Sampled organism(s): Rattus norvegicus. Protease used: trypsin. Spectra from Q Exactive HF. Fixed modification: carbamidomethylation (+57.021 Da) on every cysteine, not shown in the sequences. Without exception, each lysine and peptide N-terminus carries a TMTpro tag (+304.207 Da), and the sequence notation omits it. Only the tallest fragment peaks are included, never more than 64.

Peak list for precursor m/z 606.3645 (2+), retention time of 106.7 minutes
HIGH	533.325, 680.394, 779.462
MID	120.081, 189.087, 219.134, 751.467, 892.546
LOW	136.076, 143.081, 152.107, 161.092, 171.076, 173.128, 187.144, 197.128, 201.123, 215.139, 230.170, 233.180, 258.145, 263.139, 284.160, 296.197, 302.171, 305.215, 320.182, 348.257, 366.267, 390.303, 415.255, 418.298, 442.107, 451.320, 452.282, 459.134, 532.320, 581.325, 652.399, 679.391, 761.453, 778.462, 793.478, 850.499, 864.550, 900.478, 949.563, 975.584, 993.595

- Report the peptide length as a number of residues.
  The peptide is 8 residues long.

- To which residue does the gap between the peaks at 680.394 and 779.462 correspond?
  The gap is 99.068, which matches valine (V), residue mass 99.068.

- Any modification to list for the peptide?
  No modifications to list.

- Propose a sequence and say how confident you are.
  LDFVLTSL [99%]

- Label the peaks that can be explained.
  219.134 y2, 320.182 y3, 418.298 b1, 533.325 b2, 680.394 b3, 779.462 b4, 892.546 b5, 993.595 b6, 201.123 y2-H2O, 302.171 y3-H2O, 415.255 y4-H2O, 761.453 b4-H2O, 975.584 b6-H2O, 390.303 a1, 652.399 a3, 751.467 a4, 864.550 a5, 161.092 internal TS-CO, 171.076 internal TS-H2O, 187.144 internal LT-CO, 189.087 internal TS, 197.128 internal LT-H2O, 215.139 internal LT, 120.081 imm F, 305.215 intact tag

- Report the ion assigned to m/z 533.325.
  Assignment for m/z 533.325: b2, i.e. the first 2 residues (LD), charge 1+.